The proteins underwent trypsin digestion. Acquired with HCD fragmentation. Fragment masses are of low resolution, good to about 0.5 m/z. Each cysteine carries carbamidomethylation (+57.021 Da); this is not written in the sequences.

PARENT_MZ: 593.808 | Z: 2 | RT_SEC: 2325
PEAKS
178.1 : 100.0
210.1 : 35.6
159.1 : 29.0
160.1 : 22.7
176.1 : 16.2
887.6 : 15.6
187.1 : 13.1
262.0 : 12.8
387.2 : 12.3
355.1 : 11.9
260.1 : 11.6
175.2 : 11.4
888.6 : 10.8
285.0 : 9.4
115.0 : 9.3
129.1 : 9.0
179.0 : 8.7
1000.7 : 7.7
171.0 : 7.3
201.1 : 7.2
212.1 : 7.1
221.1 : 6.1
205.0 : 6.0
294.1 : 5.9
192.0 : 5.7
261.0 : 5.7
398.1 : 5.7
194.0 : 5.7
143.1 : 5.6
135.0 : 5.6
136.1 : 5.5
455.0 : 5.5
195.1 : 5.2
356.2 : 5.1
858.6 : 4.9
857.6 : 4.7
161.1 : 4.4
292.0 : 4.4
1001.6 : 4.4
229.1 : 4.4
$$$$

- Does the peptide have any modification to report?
  None to report.

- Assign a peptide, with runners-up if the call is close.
  SVLGENTVPDR
ID confidence: confident
Runners-up: none in contention

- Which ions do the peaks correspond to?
  175.2 = y1, 387.2 = y3, 887.6 = y8, 1000.7 = y9, 187.1 = b2, 159.1 = a2, 888.6 = y8 iso1, 1001.6 = y9 iso1

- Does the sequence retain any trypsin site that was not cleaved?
  No.